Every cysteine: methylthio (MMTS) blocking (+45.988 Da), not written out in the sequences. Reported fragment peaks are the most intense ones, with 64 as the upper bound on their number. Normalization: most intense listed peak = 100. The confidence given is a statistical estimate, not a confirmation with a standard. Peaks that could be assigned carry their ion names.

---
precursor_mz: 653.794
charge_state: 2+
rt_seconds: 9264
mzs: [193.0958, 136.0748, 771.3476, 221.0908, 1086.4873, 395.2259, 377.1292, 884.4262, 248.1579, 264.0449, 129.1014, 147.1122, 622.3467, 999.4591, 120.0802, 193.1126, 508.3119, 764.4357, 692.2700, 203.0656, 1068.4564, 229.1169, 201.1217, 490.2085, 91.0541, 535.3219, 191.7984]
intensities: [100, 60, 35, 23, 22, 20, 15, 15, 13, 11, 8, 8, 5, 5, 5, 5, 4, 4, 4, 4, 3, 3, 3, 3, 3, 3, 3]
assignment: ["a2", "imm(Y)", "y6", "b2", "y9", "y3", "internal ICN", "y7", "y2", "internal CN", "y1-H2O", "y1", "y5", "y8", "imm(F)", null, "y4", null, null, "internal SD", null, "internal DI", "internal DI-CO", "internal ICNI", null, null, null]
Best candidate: GYSDICNIFTK
P(correct): 0.99
PTMs: only the fixed ones | Calculated monoisotopic mass: 1305.5733 Da | Share of listed intensity explained: 94% | Cleavages seen: 9 of 10 | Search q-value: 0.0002 | Observed mass: 1305.573 Da | Residues whose order the peaks leave open: G1-Y2

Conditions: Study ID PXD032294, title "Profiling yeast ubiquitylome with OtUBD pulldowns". Sample origin: Saccharomyces cerevisiae. Recorded for this sample: material: whole cell lysate, affinity pulldown eluate; medium: YPD; time: mid-exponential phase. enzyme=trypsin. The spectra were recorded on Q Exactive.